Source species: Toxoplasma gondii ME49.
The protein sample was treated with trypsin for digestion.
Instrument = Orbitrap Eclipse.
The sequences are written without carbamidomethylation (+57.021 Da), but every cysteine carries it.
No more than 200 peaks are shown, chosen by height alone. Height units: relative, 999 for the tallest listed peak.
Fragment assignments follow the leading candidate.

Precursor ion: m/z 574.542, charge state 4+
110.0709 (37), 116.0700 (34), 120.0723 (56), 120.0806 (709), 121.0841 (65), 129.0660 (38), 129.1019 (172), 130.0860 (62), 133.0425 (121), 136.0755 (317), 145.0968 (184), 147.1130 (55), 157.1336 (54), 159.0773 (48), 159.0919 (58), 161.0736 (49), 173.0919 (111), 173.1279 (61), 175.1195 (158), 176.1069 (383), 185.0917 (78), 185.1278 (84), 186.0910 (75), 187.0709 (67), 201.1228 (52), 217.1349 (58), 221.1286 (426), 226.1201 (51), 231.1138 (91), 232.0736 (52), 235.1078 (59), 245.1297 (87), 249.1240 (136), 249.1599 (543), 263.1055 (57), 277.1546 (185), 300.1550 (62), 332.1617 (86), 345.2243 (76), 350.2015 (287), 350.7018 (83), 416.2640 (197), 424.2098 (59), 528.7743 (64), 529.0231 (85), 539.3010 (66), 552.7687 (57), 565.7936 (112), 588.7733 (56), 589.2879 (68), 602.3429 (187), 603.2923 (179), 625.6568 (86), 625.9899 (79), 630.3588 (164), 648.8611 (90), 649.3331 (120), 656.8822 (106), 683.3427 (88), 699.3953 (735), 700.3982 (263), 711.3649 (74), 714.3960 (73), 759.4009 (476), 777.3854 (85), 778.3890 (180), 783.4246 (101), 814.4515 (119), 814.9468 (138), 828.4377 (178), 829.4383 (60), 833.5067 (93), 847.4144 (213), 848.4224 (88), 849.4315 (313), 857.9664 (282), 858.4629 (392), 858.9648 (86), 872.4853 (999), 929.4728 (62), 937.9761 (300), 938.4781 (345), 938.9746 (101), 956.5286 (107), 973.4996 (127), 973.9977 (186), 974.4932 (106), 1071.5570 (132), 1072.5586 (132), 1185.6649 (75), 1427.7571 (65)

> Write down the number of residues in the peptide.
20 amino acid residues.

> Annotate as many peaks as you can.
Imm-F	120.0806
Imm-F 13C	121.0841
Imm-C(cam)	133.0425
internal-TA-CO	145.0968
Imm-W	159.0919
internal-TA	173.0919
internal-SI-CO	173.1279
y1	175.1195
internal-SI	201.1228
a2	221.1286
b2-H2O	231.1138
internal-AC	232.0736
b2	249.1240
b3-H2O	332.1617
y3	345.2243
y6^2	350.2015
y6^2 13C	350.7018
y4	416.2640
y5	602.3429
y16^3	625.6568
y16^3 13C	625.9899
y17^3	649.3331
y11^2	656.8822
y6	699.3953
y6 13C	700.3982
y12^2	714.3960
y14^2	814.4515
y14^2 13C	814.9468
y7	828.4377
y7 13C	829.4383
b15^2	847.4144
y15-NH3^2	849.4315
y15^2	857.9664
y15^2 13C	858.4629
y15^2 13C2	858.9648
y16-NH3^2	929.4728
y16^2	937.9761
y16^2 13C	938.4781
y16^2 13C2	938.9746
y8	956.5286
y17^2	973.4996
y17^2 13C	973.9977
y17^2 13C2	974.4932
y9	1071.5570
y9 13C	1072.5586
y12	1427.7571

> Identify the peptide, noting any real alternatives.
1. FTTACSSIDKLDKEPWAAVR 0.99

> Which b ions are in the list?
b2 and b15.

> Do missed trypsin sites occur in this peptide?
It contains 2, located after K10 and K13.

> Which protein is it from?
Histidine--tRNA ligase, cytoplasmic (TGME49_280600, A0A125YMK6), residues 919 to 938.